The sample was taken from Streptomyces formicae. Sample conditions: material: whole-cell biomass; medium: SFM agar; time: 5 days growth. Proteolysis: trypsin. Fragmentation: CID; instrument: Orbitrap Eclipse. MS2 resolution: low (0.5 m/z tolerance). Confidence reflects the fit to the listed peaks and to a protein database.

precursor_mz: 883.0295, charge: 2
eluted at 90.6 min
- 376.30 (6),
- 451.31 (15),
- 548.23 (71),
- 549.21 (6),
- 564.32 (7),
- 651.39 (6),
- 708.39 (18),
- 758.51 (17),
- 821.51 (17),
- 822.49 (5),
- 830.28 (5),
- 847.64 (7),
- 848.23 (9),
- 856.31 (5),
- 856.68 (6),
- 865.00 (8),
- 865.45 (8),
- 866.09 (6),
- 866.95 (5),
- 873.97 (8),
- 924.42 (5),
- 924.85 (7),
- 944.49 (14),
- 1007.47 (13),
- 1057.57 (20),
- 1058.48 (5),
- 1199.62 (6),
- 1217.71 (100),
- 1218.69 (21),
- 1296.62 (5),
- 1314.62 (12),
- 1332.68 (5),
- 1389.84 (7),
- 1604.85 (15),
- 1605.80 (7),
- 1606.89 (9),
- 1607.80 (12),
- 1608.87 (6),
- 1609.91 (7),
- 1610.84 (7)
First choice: [TMTpro]-AGDPLWLGSLK[TMTpro]
Estimated probability: 99%
Alternative assignments: none found
Monoisotopic mass: 1764.0431 Da
Error: +0.8 ppm
Protein's organism: Streptomyces formicae
Peaks accounted for:
376.30 → b(1)
451.31 → y(1)
548.23 → b(3)
549.21 → b(3) isotope
564.32 → y(2)
651.39 → y(3)
708.39 → y(4)
758.51 → b(5)
821.51 → y(5)
822.49 → y(5) isotope
873.97 → prec-18(2+)
944.49 → b(6)
1007.47 → y(6)
1057.57 → b(7)
1058.48 → b(7) isotope
1199.62 → y(8)-18
1217.71 → y(8)
1218.69 → y(8) isotope
1296.62 → b(10)-18
1314.62 → b(10)
1332.68 → y(9)
1389.84 → y(10)